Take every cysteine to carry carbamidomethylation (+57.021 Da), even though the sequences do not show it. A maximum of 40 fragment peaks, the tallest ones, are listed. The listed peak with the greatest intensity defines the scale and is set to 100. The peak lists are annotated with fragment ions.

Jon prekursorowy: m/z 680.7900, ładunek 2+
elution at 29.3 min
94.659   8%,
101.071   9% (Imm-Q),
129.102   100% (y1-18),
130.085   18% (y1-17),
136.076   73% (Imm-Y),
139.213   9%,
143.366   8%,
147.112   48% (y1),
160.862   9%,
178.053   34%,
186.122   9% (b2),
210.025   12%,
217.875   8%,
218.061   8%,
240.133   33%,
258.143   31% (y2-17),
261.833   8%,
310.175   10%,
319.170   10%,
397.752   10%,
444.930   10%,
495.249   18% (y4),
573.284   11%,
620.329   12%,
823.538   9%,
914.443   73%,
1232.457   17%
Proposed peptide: KGCFDEEGYQK (confidence 0.90)
Matched intensity: 50% | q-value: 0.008 | Source protein: Deoxyhypusine synthase (DYS1, P38791) | Residues: 89-99 | Organism: Saccharomyces cerevisiae | Residues the ladder does not order: K1-G2, C3-E7, G8-Q10

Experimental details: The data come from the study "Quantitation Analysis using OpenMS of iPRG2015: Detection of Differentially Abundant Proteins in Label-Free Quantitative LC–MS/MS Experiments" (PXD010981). Sample source (organism): Saccharomyces cerevisiae. The sample: strain: S288c (ATCC 204508); material: tryptic digest of whole cells with spiked-in protein digests; spike-in mixture: sample 1. Protease for the digest: trypsin. The measurements used Q Exactive as the mass spectrometer and HCD for fragmentation.